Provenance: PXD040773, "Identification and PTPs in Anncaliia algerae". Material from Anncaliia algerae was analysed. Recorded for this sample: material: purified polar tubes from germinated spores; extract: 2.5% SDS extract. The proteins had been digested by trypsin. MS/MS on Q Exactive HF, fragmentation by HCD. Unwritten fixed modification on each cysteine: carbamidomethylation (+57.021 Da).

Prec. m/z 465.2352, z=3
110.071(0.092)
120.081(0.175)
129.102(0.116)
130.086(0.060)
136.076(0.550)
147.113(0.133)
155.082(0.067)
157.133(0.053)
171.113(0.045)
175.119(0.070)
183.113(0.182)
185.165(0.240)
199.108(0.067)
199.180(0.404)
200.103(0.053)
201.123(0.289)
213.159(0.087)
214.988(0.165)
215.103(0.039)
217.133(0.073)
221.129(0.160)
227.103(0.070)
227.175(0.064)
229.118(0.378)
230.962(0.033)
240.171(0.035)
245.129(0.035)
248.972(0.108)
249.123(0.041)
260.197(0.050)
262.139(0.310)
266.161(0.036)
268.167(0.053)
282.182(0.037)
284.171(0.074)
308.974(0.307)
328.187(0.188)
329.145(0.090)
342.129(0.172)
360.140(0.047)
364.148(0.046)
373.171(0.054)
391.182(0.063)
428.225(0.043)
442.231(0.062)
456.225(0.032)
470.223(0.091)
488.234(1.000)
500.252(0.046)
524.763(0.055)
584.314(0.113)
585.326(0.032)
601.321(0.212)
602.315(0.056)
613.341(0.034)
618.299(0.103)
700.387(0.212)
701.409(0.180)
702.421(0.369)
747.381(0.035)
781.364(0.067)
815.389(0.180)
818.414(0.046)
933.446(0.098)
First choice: TPFPGIYGYNHK (0.99)
PTMs: none | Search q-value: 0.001 | Protein: Thioredoxin domain-containing protein (H312_00108, A0A059F5H7) | Observed mass: 1392.684 Da
Annotation:
136.076	immonium Y
120.081	immonium F
147.113	y1
129.102	y1-H2O
618.299	y5
110.071	immonium H
284.171	y2
199.108	b2
781.364	y6
391.182	y6(2+)
130.086	y1-NH3
524.763	y9(2+)
500.252	b5
171.113	a2
266.161	y2-H2O
613.341	b6